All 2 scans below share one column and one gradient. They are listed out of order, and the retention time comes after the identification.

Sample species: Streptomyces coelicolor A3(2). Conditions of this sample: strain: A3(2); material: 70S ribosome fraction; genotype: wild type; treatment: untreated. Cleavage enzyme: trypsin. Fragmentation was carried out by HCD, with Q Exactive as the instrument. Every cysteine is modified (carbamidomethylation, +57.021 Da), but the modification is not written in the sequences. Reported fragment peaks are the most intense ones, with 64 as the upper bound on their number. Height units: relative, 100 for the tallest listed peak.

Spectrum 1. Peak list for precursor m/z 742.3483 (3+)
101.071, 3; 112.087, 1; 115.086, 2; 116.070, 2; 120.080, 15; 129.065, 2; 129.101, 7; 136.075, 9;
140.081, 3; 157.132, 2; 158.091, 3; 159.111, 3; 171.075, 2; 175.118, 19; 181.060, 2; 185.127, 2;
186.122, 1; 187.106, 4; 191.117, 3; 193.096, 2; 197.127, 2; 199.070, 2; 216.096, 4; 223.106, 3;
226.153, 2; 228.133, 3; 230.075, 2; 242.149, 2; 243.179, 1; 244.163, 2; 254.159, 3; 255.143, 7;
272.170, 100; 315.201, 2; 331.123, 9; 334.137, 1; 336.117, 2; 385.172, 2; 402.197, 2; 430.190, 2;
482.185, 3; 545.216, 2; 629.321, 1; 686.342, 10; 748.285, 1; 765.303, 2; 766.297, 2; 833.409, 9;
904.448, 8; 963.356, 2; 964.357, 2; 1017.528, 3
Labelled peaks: 175.12 y1 +R, 272.17 y2 +P, 629.32 y5 +EID, 686.34 y6 +G, 833.41 y7 +F, 904.45 y8 +A, 1017.53 y9 +I, 216.10 b2 +TN, 331.12 b3 +D, 430.19 b4 +V, 545.22 b5 +D, 765.30 b7 +GY, 158.09 y1-17, 254.16 y2-18, 255.14 y2-17, 199.07 b2-17, 963.36 b9-18, 402.20 a4, 157.13 int. IA-28, 159.11 int. SV-28, 185.13 int. IA, 187.11 int. SV, 228.13 int. VQ, 230.08 int. ND, 242.15 int. QI, 334.14 int. FGE, 336.12 int. DGY, 101.07 Imm-Q, 112.09 Imm-R-17, 120.08 Imm-F, 136.08 Imm-Y
Proposed peptides:
  TNDVDGYESVQIAFGEIDPR, 0.99
RT: 81.2 min

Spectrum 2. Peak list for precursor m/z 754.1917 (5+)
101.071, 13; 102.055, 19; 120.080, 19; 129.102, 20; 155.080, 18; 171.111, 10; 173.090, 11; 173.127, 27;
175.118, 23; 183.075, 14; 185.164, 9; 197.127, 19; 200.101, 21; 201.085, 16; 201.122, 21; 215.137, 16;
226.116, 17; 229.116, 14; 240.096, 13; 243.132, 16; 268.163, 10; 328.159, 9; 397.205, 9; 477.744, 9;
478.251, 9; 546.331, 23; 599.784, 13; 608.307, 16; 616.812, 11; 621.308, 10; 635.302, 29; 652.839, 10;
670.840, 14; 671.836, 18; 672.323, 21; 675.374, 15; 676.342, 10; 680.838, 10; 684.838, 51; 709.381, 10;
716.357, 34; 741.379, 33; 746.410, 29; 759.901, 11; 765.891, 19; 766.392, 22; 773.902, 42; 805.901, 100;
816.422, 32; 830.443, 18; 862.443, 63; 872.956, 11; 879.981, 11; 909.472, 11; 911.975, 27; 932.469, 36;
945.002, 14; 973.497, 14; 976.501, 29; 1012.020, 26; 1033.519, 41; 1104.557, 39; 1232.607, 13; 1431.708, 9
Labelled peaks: 175.12 y1 +R, 546.33 y5, 675.37 y6 +E, 746.41 y7 +A, 932.47 y9 +GE, 1033.52 y10 +T, 1104.56 y11 +A, 1232.61 y12 +Q, 616.81 y12^2, 680.84 y13^2 +Q, 1431.71 y14 +A, 716.36 y14^2, 765.89 y15^2 +V, 816.42 y16^2 +T, 872.96 y17^2 +L, 171.11 b2 +IG, 477.74 b9^2, 599.78 b11^2 +PM[+15.9949], 635.30 b12^2 +A, 684.84 b13^2 +V, 741.38 b14^2 +I, 805.90 b15^2 +E, 862.44 b16^2 +L, 911.98 b17^2 +V, 976.50 b18^2 +E, 1012.02 b19^2 +A, 671.84 y13-18^2, 672.32 y13-17^2, 155.08 int. AT-18, 173.09 int. AT, 173.13 int. TV-28, 183.08 int. EA-18, 197.13 int. LT-18, 200.10 int. AQ, 201.09 int. EA, 201.12 int. TV, 215.14 int. LT, 229.12 int. VE, 243.13 int. IE, 328.16 int. AQQ, 101.07 Imm-Q, 102.06 Imm-E, 766.39 y15^2 M+1
Proposed peptides:
  IGNRRGDNAPM[+15.9949]AVIELVEALTVAQQATGEAEAATKR, 0.99
RT: 99.9 min